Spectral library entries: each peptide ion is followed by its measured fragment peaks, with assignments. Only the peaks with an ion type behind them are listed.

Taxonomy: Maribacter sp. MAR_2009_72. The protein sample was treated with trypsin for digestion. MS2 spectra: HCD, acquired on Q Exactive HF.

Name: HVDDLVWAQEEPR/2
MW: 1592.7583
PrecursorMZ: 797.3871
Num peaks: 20
110.071 76 immonium H
175.119 20 y1
209.139 97 a2
237.134 77 b2
272.171 42 y2
334.148 11 b3-H2O
352.158 12 b3
467.186 24 b4
552.273 12 a5
580.272 29 b5
658.309 11 y5
679.338 26 b6
729.348 25 y6
865.407 14 b7
915.428 63 y7
1014.497 36 y8
1127.572 27 y9
1242.606 21 y10
1357.635 100 y11
1456.704 32 y12
Match probability: 0.99

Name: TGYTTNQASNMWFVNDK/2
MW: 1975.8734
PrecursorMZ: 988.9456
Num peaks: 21
136.076 100 immonium Y
147.113 18 y1
304.129 14 b3-H2O
322.139 31 b3
359.156 19 y3-NH3
376.183 85 y3
405.177 14 b4-H2O
423.188 13 b4
475.251 61 y4
622.319 75 y5
638.280 11 b6
808.401 48 y6
820.353 11 b8-NH3
939.443 19 y7
1053.481 28 y8
1140.515 68 y9
1211.552 78 y10
1322.594 23 y11-NH3
1339.610 22 y11
1453.653 33 y12
1554.697 23 y13
Match probability: 0.99

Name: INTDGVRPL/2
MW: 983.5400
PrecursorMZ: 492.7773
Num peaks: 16
70.065 13 immonium P
72.081 24 immonium V
74.060 6 immonium T
86.097 100 immonium L/I
87.056 9 immonium N
88.039 5 immonium D
200.139 31 a2
211.108 6 b2-NH3
216.097 6 internal-NT
228.134 16 b2
385.254 5 y3
427.227 5 b8++
541.344 21 y5
656.365 8 y6
757.415 14 y7
871.460 4 y8
Match probability: 0.99